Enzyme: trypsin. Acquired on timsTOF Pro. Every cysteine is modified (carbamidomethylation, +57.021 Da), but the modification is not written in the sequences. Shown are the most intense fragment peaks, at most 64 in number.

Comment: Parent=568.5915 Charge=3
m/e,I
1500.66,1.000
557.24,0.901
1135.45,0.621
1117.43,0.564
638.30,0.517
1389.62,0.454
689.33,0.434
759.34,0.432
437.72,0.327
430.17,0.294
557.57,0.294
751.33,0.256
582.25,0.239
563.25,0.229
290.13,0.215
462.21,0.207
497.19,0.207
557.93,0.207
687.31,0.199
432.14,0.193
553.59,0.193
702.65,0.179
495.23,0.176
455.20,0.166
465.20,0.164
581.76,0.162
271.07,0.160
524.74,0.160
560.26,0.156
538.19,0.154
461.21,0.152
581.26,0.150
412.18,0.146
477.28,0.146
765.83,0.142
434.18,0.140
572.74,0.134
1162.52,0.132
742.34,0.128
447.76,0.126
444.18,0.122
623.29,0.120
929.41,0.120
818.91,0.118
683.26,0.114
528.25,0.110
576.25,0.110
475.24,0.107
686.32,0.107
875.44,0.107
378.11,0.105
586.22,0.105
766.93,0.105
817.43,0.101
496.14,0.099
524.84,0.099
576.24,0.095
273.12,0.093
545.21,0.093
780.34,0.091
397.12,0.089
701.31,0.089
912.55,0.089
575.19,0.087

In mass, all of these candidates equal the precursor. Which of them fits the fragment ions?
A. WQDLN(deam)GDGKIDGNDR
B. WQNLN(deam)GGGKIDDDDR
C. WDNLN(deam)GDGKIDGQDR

Select A (WQDLN(deam)GDGKIDGNDR).

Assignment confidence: strong
Fragment annotation: 273.12 -> y2-NH3, 430.17 -> b3, 437.72 -> y8(2+), 444.18 -> y4-NH3, 461.21 -> y4, 572.74 -> y11-NH3(2+), 576.24 -> y5, 581.26 -> y11(2+), 581.76 -> y11(2+)+i, 686.32 -> y13-H2O(2+), 689.33 -> y6, 759.34 -> y14(2+), 817.43 -> y7, 1389.62 -> y13, 1500.66 -> y14-NH3